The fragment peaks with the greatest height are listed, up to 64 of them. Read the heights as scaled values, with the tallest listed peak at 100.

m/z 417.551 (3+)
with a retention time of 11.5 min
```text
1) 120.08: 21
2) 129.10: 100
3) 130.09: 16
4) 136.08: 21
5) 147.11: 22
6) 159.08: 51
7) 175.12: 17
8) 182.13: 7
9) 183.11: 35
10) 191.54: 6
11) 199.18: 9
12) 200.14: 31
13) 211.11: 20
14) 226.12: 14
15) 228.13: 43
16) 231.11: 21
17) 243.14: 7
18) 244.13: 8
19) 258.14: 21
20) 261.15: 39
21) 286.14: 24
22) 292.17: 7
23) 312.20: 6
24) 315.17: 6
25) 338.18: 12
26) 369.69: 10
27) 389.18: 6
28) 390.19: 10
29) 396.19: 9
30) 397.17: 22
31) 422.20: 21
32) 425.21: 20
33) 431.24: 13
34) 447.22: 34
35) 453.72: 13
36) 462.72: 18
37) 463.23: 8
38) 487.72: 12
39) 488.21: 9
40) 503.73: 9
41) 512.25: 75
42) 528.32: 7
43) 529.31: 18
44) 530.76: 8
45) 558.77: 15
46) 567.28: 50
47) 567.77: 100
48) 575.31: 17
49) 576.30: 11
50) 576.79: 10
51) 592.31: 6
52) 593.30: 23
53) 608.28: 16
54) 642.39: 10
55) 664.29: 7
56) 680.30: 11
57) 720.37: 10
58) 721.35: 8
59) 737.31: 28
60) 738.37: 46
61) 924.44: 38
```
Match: VQVE[Carbamidomethyl]YKGENK
Estimated probability: 90%
Other contenders: n/a
PTMs: carbamidomethylation on E4; Chemical formula: C54H87N15O19; Cleavages seen: 9 of 9; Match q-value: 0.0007; Protein: Heat shock protein hsp-1 (hsp-1, P09446); Protein's organism: Caenorhabditis elegans
Peak annotations:
```text
1) 120.08: 21 [?]
2) 129.10: 100 [y1-H2O]
3) 130.09: 16 [y1-NH3]
4) 136.08: 21 [immonium Y]
5) 147.11: 22 [y1]
6) 159.08: 51 [?]
7) 175.12: 17 [?]
8) 182.13: 7 [?]
9) 183.11: 35 [?]
10) 191.54: 6 [?]
11) 199.18: 9 [?]
12) 200.14: 31 [a2]
13) 211.11: 20 [b2-NH3]
14) 226.12: 14 [?]
15) 228.13: 43 [b2]
16) 231.11: 21 [?]
17) 243.14: 7 [y2-H2O]
18) 244.13: 8 [y2-NH3]
19) 258.14: 21 [VE[Carbamidomethyl]-CO internal]
20) 261.15: 39 [y2]
21) 286.14: 24 [VE[Carbamidomethyl] internal]
22) 292.17: 7 [YK internal]
23) 312.20: 6 [?]
24) 315.17: 6 [?]
25) 338.18: 12 [?]
26) 369.69: 10 [y6^2+]
27) 389.18: 6 [?]
28) 390.19: 10 [?]
29) 396.19: 9 [?]
30) 397.17: 22 [?]
31) 422.20: 21 [?]
32) 425.21: 20 [?]
33) 431.24: 13 [b7^2+]
34) 447.22: 34 [y4]
35) 453.72: 13 [y7-H2O^2+]
36) 462.72: 18 [y7^2+]
37) 463.23: 8 [?]
38) 487.72: 12 [?]
39) 488.21: 9 [?]
40) 503.73: 9 [?]
41) 512.25: 75 [y8^2+]
42) 528.32: 7 [?]
43) 529.31: 18 [?]
44) 530.76: 8 [?]
45) 558.77: 15 [?]
46) 567.28: 50 [y9-H2O^2+]
47) 567.77: 100 [y9-NH3^2+]
48) 575.31: 17 [y5]
49) 576.30: 11 [y9^2+]
50) 576.79: 10 [?]
51) 592.31: 6 [?]
52) 593.30: 23 [?]
53) 608.28: 16 [?]
54) 642.39: 10 [?]
55) 664.29: 7 [?]
56) 680.30: 11 [?]
57) 720.37: 10 [y6-H2O]
58) 721.35: 8 [y6-NH3]
59) 737.31: 28 [?]
60) 738.37: 46 [y6]
61) 924.44: 38 [y7]
```

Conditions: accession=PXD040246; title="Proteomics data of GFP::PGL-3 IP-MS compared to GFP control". Sample origin: Caenorhabditis elegans. Experimental condition: material: embryos; treatment: heat stress (26 °C); extract: GFP-Trap immunoprecipitation. Protease: trypsin. MS2 spectra: HCD, acquired on Orbitrap Exploris 480.